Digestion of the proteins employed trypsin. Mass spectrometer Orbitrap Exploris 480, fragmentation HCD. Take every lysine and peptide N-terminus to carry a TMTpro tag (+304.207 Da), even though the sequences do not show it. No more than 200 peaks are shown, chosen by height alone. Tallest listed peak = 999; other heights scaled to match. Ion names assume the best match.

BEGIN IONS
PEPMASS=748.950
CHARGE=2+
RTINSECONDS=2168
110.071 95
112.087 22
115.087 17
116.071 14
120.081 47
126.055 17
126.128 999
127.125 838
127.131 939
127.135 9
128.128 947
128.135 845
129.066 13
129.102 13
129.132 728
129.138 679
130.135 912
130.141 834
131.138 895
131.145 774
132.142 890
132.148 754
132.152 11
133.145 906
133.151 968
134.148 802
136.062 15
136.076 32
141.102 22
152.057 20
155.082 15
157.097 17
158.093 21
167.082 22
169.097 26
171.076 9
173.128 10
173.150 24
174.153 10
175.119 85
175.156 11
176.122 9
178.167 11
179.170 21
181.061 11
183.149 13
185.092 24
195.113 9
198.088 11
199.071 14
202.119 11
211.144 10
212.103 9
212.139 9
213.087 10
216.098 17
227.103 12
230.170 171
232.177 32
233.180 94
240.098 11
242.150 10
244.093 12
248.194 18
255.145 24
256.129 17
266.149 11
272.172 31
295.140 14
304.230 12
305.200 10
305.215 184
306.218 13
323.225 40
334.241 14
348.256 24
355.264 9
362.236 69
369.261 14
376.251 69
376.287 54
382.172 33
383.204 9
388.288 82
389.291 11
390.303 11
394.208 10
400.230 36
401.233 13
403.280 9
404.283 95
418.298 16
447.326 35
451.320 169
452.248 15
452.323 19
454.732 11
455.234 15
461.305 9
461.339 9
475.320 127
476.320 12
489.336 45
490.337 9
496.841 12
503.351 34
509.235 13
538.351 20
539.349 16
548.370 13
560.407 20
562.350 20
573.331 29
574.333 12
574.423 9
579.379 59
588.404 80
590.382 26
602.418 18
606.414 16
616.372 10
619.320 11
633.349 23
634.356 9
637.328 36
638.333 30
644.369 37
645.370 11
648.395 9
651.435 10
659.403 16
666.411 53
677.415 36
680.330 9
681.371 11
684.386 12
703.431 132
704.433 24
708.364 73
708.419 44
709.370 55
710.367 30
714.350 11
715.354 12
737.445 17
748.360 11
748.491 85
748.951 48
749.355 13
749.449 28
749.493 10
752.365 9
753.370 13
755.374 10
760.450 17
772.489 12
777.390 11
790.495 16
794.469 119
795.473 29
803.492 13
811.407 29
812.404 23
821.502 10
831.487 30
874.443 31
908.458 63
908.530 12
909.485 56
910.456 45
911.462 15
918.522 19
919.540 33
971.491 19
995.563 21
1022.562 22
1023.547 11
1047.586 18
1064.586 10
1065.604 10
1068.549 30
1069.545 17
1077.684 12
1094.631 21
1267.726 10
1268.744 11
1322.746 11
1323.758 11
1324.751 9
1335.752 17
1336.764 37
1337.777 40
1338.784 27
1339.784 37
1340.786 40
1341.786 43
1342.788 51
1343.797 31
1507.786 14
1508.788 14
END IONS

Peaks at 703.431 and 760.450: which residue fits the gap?
They sit 57.019 apart, and that matches glycine (G) (residue mass 57.021).

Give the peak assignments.
451.320: y(1) +K
579.379: y(2) +Q
666.411: y(3) +S
737.445: y(4) +A
794.469: y(5) +G
362.236: b(1) +G
475.320: b(2) +L
588.404: b(3) +L
703.431: b(4) +N[Deamidated]
760.450: b(5) +G
831.487: b(6) +A
918.522: b(7) +S
562.350: y(2)-NH3
648.395: y(3)-H2O
334.241: a(1)
447.326: a(2)
560.407: a(3)
803.492: a(6)
748.951: parent++
198.088: int GAS-H2O
216.098: int GAS
244.093: int N[Deamidated]GA
305.215: intact tag
126.128: tag reporter
127.125: tag reporter
127.131: tag reporter
127.135: tag reporter
128.128: tag reporter
128.135: tag reporter
129.132: tag reporter
129.138: tag reporter
130.135: tag reporter
130.141: tag reporter
131.138: tag reporter
131.145: tag reporter
132.142: tag reporter
132.148: tag reporter
132.152: tag reporter
133.145: tag reporter
133.151: tag reporter
134.148: tag reporter
306.218: intact tag iso1
452.323: y(1) iso1
476.320: b(2) iso1
704.433: b(4) iso1
749.449: parent++ iso1
795.473: y(5) iso1

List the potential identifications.
GLLN[Deamidated]GASQK, confident